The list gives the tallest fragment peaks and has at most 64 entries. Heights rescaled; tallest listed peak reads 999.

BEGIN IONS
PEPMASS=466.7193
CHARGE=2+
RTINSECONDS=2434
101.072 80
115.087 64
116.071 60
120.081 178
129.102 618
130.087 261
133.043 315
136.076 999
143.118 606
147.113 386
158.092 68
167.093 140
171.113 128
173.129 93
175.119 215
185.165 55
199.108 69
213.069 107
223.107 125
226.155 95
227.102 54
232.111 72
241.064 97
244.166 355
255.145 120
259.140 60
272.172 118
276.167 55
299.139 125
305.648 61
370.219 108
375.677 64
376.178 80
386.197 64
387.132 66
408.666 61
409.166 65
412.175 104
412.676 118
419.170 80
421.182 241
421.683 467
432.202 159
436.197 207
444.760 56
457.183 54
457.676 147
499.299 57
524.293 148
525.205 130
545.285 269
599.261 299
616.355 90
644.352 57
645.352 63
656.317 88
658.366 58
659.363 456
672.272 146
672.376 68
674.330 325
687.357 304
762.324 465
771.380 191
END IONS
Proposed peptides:
1) AVYYC(cam)TR	very strong
PTMs: carbamidomethylation on C5
Error: +2.0 ppm
Cleavages seen: 5 of 6
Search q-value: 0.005
Residues the ladder does not order: A1-V2
Fragment ions: y(1) = 175.119; y(2) = 276.167; y(3) = 436.197; y(4) = 599.261; y(5) = 762.324; b(2) = 171.113; y(1)-NH3 = 158.092; y(2)-NH3 = 259.140; y(3)-NH3 = 419.170; a(2) = 143.118; imm(C(cam)) = 133.043; imm(Y) = 136.076

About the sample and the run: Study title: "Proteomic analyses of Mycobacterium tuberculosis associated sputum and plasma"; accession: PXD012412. The study covers Mycobacterium tuberculosis and Homo sapiens. Experimental condition: extract: FASP tryptic digest. Digestion enzyme: trypsin. Instrument and fragmentation method: Q Exactive, HCD.